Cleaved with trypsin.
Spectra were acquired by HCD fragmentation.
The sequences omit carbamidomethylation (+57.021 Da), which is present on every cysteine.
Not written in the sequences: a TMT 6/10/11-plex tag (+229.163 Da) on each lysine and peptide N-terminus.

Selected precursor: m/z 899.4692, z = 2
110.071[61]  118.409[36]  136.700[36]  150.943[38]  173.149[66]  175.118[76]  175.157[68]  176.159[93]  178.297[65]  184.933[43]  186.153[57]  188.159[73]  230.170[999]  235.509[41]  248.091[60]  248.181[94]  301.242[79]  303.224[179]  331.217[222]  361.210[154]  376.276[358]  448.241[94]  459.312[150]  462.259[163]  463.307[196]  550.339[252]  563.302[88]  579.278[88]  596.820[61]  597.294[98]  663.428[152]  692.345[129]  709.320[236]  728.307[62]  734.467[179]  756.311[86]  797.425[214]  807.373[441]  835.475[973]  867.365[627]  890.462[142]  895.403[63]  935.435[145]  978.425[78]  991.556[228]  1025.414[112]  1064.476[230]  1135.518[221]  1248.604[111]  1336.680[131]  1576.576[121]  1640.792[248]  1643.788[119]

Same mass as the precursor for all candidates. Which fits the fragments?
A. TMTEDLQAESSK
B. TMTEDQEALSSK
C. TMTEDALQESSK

Pick B, TMTEDQEALSSK. b and y ions matched to peaks: 11 for A, 16 for B and 11 for C.

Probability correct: 0.99
Annotation: 376.276 [y1]; 463.307 [y2]; 550.339 [y3]; 663.428 [y4]; 734.467 [y5]; 991.556 [y7]; 1336.680 [y10]; 331.217 [b1]; 462.259 [b2]; 563.302 [b3]; 692.345 [b4]; 807.373 [b5]; 935.435 [b6]; 1064.476 [b7]; 1135.518 [b8]; 1248.604 [b9]; 303.224 [a1]; 890.462 [parent-H2O++]; 230.170 [whole tag]